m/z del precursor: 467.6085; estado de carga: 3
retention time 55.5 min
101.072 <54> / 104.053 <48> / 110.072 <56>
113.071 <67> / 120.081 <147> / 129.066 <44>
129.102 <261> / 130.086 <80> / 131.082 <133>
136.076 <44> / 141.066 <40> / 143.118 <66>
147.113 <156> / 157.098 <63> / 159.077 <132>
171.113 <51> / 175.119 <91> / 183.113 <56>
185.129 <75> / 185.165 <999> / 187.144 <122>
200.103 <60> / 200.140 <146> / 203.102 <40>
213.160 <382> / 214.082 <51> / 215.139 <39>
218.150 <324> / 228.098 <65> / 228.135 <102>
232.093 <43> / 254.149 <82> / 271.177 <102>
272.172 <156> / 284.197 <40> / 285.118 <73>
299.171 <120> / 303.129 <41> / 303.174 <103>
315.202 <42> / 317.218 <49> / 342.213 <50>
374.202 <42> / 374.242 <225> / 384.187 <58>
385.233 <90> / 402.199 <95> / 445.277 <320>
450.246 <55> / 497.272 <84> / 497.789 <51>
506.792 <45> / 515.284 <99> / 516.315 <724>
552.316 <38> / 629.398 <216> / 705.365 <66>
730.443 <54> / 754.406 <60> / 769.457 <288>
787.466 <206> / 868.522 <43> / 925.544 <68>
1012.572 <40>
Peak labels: {"internal-AG-CO": 101.072, "internal-AG": 129.066, "y1-H2O": 129.102, "y1-NH3": 130.086, "internal-AS-CO": 131.082, "internal-AS-H2O": 141.066, "internal-VA-CO": 143.118, "y1": 147.113, "internal-GV": 157.098, "internal-AS": 159.077, "internal-VA": 171.113, "internal-IA": 185.129, "a2": 185.165, "internal-TI-CO": 187.144, "internal-AAG": 200.103, "y2-H2O": 200.140, "b2": 213.160, "internal-SSG-H2O": 214.082, "internal-TI": 215.139, "y2": 218.150, "internal-AGV": 228.135, "internal-SSG": 232.093, "b3": 284.197, "internal-AAGV": 299.171, "internal-ASSG": 303.129, "y7^2": 315.202, "y3": 317.218, "y4": 374.242, "y9-H2O^2": 385.233, "y5": 445.277, "b6-H2O": 497.272, "y12-H2O^2": 506.792, "b6": 515.284, "y6": 516.315, "y7": 629.398, "y8": 730.443, "b9-H2O": 754.406, "y9-H2O": 769.457, "y9": 787.466, "y10-H2O": 868.522, "y11-H2O": 925.544, "y12-H2O": 1012.572}
Interpretation: LVASSGVGTIAAGVAK
Confidence: high, 99%
Modified residues: none | Molecular formula: C61H109N17O20 | Theoretical neutral mass: 1399.8035 Da | Precursor error: +0.1 ppm | Cleavages seen: 12 of 15 | Source protein: Glutamate synthase [NADPH] large chain (Pden_0488, A1AZA6) | Location: 1033-1048 | Protein's organism: Paracoccus denitrificans | Residues whose order the peaks leave open: L1-V2, S4-G6

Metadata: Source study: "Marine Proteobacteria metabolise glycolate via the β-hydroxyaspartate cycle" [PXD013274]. Material from Paracoccus denitrificans PD1222 was analysed. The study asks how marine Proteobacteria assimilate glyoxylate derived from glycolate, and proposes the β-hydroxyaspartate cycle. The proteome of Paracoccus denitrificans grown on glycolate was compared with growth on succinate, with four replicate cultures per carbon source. The sample: strain: PD1222; material: cells; time: mid-exponential phase; extract: SDS lysate, tryptic peptides (SP3). The proteins had been digested by trypsin. Acquisition instrument: Q Exactive.